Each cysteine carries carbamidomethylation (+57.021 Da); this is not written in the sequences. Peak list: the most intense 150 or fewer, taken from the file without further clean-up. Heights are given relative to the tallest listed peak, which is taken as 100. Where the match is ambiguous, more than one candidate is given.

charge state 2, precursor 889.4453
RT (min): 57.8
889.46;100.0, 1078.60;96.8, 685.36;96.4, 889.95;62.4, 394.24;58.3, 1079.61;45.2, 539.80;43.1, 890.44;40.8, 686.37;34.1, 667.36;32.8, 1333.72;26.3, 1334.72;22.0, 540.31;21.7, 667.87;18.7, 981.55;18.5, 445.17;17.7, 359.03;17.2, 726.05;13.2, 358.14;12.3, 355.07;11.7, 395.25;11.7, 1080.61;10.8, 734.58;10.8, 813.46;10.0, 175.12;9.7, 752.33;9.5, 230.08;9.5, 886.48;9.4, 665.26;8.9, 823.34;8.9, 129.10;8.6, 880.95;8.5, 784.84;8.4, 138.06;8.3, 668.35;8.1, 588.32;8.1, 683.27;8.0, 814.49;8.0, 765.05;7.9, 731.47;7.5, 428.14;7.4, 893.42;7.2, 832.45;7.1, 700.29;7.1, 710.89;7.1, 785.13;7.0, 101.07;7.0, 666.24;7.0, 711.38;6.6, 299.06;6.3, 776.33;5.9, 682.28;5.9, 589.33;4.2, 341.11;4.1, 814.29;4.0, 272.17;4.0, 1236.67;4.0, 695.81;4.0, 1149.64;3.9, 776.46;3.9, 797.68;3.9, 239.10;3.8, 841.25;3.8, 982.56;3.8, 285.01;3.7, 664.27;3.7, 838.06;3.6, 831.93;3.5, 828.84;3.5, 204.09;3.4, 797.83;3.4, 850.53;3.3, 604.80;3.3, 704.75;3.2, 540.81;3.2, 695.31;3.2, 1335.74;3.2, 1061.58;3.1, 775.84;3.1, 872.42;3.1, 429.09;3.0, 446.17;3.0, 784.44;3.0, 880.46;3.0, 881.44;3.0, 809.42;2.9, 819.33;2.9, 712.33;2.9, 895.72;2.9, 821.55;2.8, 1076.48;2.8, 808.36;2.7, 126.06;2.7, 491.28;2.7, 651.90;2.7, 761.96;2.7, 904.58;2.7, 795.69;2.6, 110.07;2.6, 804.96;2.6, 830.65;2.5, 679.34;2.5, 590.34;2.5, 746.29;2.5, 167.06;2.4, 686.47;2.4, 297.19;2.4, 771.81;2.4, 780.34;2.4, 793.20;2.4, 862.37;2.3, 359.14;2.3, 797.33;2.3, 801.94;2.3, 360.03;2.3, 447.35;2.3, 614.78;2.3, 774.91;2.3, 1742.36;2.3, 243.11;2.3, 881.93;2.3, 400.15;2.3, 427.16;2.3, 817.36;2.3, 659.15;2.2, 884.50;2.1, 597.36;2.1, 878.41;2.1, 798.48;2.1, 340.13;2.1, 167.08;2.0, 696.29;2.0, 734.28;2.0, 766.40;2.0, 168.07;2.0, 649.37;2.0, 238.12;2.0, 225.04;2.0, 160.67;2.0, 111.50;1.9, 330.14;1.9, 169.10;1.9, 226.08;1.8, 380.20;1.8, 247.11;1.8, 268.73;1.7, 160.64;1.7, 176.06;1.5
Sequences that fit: {"N(+0.98)NQSPSAPPAKPPSTQR": "fairly confident, 85%", "NN(+0.98)QSPSAPPAKPPSTQR": "doubtful, 10%"}
Modified residues: deamidation on N1
Theoretical neutral mass: 1776.8755 Da
Error: +0.3 ppm
Share of listed intensity explained: 54%
Protein: A-kinase anchor protein 4 (AKAP4, Q5JQC9)
Protein positions: 187-203
Protein's organism: Homo sapiens
What each peak is (best match): y1 = 175.12 | y5 = 588.32 | y6 = 685.36 | y7 = 813.46 | y8 = 884.50 | y9 = 981.55 | y9++ = 491.28 | y10 = 1078.60 | y10++ = 539.80 | y11 = 1149.64 | y12 = 1236.67 | y13 = 1333.72 | y13++ = 667.36 | y14++ = 710.89 | y15++ = 774.91 | y16++ = 831.93 | b2 = 230.08 | b3 = 358.14 | b4 = 445.17 | b7 = 700.29 | b8 = 797.33 | y10-NH3 = 1061.58 | y15-NH3++ = 766.40 | b3-H2O = 340.13 | b3-NH3 = 341.11 | b4-H2O = 427.16 | b4-NH3 = 428.14 | b7-H2O = 682.28 | b7-NH3 = 683.27 | a3 = 330.14 | prec-H2O++ = 880.46 | internal AP = 169.10 | internal NQ = 243.11 | internal PAK = 297.19 | internal PPAK = 394.24 | imm. Q = 101.07 | b3 iso1 = 359.14 | internal PPAK iso1 = 395.25 | b4 iso1 = 446.17 | y10++ iso1 = 540.31 | y10++ iso2 = 540.81 | y13++ iso1 = 667.87 | y6 iso1 = 686.37 | y9 iso1 = 982.56 | y10 iso1 = 1079.61 | y10 iso2 = 1080.61 | y13 iso1 = 1334.72

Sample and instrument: Source species: Homo sapiens. The sample: material: ejaculated spermatozoa. Fragment ions were generated by HCD.